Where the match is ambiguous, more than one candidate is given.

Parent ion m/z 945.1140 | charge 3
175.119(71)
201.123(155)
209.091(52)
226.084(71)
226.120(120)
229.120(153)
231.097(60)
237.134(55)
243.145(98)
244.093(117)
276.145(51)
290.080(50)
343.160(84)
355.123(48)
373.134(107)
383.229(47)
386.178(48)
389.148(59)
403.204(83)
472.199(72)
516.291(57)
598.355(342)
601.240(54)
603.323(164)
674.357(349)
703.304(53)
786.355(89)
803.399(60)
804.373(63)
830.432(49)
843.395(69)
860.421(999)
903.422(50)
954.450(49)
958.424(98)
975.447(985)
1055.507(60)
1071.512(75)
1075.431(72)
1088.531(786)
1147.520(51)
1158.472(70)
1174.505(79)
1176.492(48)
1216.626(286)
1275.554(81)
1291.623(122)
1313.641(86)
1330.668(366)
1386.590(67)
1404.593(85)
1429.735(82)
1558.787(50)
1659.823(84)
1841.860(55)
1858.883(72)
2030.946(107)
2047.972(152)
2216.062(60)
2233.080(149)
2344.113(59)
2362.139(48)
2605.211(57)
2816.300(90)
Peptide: VENEEGKC[+57.0215]EVTEVNKLDGEASINNR [almost certain]
Modifications: carbamidomethylation on C8
Elemental formula: C114H189N35O47S
Monoisotopic mass: 2832.3196 Da
Precursor error: +0.2 ppm
Share of listed intensity explained: 84%
Protein: Activator of 90 kDa heat shock protein ATPase homolog 1 (Ahsa1, G3H638)
Measured neutral mass: 2832.320 Da
Order not shown by the fragments: V1-E2, G6-K7, C8-E9
Peak identities:
- y1, 175.12
- y3, 403.20
- y4, 516.29
- y5, 603.32
- y6, 674.36
- y7, 803.40
- y8, 860.42
- y9, 975.45
- y10, 1088.53
- y11, 1216.63
- y12, 1330.67
- y13, 1429.74
- y14, 1558.79
- y15, 1659.82
- y18, 2047.97
- y20, 2233.08
- y21, 2362.14
- y23, 2605.21
- b2, 229.12
- b3, 343.16
- b4, 472.20
- b5, 601.24
- b7, 786.36
- b9, 1075.43
- b10, 1174.51
- b11, 1275.55
- b12, 1404.59
- b16, 1858.88
- b18, 2030.95
- y3-NH3, 386.18
- y8-NH3, 843.40
- y9-NH3, 958.42
- y10-NH3, 1071.51
- y12-NH3, 1313.64
- y20-NH3, 2216.06
- y21-H2O, 2344.11
- b12-H2O, 1386.59
- b16-NH3, 1841.86
- a2, 201.12
- internal-EN-H2O, 226.08
- internal-TE, 231.10
- internal-NK, 243.15
- internal-EN, 244.09
- internal-C[+57.0215]E, 290.08
- internal-ENE-H2O, 355.12
- internal-ENE, 373.13
- internal-C[+57.0215]EV, 389.15

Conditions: Organism: Cricetulus griseus. Membrane fractions solubilised with amphipol A8-35, reduced with DTT, alkylated with iodoacetamide, trypsin digested; label-free nano LC-MS/MS (uPAC column, Ultimate 3000) on a Q Exactive HF, HCD fragmentation, processed with MaxQuant. Recorded for this sample: strain: CHO cells; material: cells; extract: membrane fraction. Proteins were subjected to digestion with trypsin. Data were collected on Q Exactive HF. Where isotope peaks gave a fragment's charge, it was converted to its singly charged m/z.